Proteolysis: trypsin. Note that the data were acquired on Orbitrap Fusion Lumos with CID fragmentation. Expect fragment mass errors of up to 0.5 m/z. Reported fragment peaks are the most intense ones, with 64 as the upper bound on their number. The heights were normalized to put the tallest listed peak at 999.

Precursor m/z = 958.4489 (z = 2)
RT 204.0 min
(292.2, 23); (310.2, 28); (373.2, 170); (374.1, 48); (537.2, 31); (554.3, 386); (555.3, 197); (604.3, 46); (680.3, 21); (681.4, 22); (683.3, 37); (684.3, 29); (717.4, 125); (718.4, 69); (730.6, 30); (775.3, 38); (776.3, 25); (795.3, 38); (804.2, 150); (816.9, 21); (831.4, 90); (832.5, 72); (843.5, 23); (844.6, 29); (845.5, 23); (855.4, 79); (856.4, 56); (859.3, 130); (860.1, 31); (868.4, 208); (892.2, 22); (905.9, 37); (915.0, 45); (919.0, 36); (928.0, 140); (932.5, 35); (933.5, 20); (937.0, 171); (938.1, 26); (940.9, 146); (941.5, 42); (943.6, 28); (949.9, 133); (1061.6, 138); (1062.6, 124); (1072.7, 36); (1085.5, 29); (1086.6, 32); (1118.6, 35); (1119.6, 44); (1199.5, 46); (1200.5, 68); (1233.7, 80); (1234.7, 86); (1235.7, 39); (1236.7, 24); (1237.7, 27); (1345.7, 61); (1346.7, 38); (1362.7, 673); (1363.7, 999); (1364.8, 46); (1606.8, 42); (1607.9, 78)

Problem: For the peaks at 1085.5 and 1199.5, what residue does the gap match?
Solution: A residue mass of 114.0, that of asparagine (N), matches the observed gap of 114.0.

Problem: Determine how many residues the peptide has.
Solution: 14 residues.

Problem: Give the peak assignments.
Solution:
- 292.2: y2-H2O+
- 310.2: y2+
- 537.2: y4-NH3+
- 554.3: y4+
- 604.3: b3+
- 683.3: y5+
- 717.4: b4+
- 718.4: b4+ isotope
- 831.4: b5+
- 855.4: y7+
- 856.4: y7+ isotope
- 932.5: a6+
- 943.6: b6-NH3+
- 1061.6: b7+
- 1085.5: y9+
- 1118.6: b8+
- 1199.5: y10+
- 1233.7: b9+
- 1345.7: b10-NH3+
- 1346.7: b10-NH3+ isotope
- 1362.7: b10+
- 1606.8: b12+

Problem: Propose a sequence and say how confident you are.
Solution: (tmt)-TC(cam)LLNETGDEPFQY
ID confidence: very strong, 99%